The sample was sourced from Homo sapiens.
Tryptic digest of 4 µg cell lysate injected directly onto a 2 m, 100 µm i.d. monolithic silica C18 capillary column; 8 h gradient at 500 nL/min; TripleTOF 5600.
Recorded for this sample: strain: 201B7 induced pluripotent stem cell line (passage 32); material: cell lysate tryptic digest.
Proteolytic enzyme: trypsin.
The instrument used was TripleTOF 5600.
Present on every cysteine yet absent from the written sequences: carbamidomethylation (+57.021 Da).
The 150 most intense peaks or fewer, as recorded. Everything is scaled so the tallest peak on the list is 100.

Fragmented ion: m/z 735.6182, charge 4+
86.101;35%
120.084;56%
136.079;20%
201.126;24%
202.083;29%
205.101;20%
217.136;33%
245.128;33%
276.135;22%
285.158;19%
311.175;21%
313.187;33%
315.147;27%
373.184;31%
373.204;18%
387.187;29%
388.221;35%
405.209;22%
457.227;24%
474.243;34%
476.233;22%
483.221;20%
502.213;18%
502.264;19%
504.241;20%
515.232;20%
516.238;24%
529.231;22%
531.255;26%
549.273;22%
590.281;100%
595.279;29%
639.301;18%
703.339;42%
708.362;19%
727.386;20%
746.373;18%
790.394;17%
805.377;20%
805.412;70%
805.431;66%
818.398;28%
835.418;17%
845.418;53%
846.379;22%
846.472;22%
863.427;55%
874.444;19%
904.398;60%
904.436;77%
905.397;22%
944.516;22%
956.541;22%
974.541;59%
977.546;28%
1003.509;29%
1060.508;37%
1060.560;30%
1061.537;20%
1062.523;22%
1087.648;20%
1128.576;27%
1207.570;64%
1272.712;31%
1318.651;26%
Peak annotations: {"590.281": "y5", "904.436": "y8 +SNL", "1003.509": "y9 +V", "502.264": "y9(2+)", "1060.508": "y10 +G", "790.394": "y14(2+)", "205.101": "b2 +FG", "405.209": "b4 +LS", "549.273": "b6 +SG", "863.427": "b9 +LSN", "387.187": "y3-H2O", "516.238": "y4-NH3", "1318.651": "y12-NH3", "474.243": "b5-H2O", "531.255": "b6-H2O", "845.418": "b9-H2O", "1128.576": "b12-H2O", "285.158": "internal NLG", "311.175": "internal NPV"}
Best match: FGLSSGLSNPVSLTPFQFGVSNLGQEEK [fairly confident]
PTMs: none; Calculated monoisotopic mass: 2938.4713 Da; Precursor mass error: -9.4 ppm; Backbone bonds with an ion: 9 of 27; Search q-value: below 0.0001; Neutral mass: 2938.444 Da